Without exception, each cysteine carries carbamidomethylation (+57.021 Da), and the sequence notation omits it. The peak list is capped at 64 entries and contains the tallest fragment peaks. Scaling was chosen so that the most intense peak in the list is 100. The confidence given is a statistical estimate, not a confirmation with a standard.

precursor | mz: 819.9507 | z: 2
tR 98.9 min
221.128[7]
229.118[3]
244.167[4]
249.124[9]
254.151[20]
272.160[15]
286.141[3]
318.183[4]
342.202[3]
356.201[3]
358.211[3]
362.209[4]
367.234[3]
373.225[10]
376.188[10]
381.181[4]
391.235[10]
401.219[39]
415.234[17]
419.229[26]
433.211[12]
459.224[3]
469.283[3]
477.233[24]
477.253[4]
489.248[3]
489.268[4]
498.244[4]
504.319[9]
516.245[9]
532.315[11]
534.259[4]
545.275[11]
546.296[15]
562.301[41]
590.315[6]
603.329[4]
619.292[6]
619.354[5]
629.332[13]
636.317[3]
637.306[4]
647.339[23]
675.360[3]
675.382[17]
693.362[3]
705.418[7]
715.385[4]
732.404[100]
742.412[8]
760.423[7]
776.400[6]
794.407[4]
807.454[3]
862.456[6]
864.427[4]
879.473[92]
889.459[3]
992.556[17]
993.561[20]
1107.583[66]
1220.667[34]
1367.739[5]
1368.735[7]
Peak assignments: no ion series assigned
Peptide: no reliable match

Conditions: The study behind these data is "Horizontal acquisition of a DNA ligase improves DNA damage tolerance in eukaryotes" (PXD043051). Sample from Adineta vaga. The sample: material: whole animal soluble protein extract. The digestion used trypsin. The instrument was timsTOF Pro.